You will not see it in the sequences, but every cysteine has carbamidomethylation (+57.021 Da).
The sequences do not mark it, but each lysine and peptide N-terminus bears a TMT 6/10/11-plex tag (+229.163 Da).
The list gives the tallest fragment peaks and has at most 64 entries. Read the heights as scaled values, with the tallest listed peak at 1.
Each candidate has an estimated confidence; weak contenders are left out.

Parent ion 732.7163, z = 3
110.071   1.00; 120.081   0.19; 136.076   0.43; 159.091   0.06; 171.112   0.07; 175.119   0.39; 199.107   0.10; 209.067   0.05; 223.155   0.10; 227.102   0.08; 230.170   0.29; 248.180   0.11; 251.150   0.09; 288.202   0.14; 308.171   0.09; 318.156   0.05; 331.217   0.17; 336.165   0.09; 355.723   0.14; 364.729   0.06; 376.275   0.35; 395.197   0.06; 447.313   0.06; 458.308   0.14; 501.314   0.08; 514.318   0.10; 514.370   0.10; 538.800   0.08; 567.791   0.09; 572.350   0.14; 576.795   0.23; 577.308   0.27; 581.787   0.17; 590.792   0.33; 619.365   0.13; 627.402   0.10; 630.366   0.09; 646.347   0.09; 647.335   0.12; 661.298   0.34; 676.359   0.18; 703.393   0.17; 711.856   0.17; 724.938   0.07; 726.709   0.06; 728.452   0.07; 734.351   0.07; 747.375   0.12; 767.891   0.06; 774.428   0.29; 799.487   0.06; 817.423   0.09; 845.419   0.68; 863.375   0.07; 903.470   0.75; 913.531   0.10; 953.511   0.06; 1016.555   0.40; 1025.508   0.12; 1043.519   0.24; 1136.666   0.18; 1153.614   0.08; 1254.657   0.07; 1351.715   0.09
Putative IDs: {"DNSDALPTHIEAMAAALAR": 0.99}
PTMs: only the fixed ones; Bonds covered: 11 of 18; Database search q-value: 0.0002; Observed mass: 2195.127 Da; Residues whose order the peaks leave open: D1-D4, A5-L6, A15-A18
Explained peaks:
110.071 → imm(H)
903.470 → y9
845.419 → b6
1016.555 → y10
175.119 → y1
661.298 → b4
590.792 → b9++
774.428 → y8
230.170 → intact tag
577.308 → y11++
1043.519 → b8
676.359 → y13++
703.393 → y7
711.856 → b11++
581.787 → b9-H2O++
572.350 → y6
647.335 → b10++
1025.508 → b8-H2O
747.375 → b12++
199.107 → internal PT
223.155 → internal HI-CO
251.150 → internal HI
1351.715 → y13
817.423 → y16-NH3++
336.165 → internal PTH
501.314 → y5
1153.614 → y11
1254.657 → y12
171.112 → internal PT-CO
726.709 → parent-H2O+++
318.156 → internal PTH-H2O

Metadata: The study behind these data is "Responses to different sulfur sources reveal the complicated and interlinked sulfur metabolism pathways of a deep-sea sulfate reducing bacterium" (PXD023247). Sample organism: Oceanidesulfovibrio marinus. Sample conditions: run type: fraction series; strain: CS1; material: cells. The enzyme used for digestion was trypsin. How were the spectra acquired? On Q Exactive Plus, using HCD.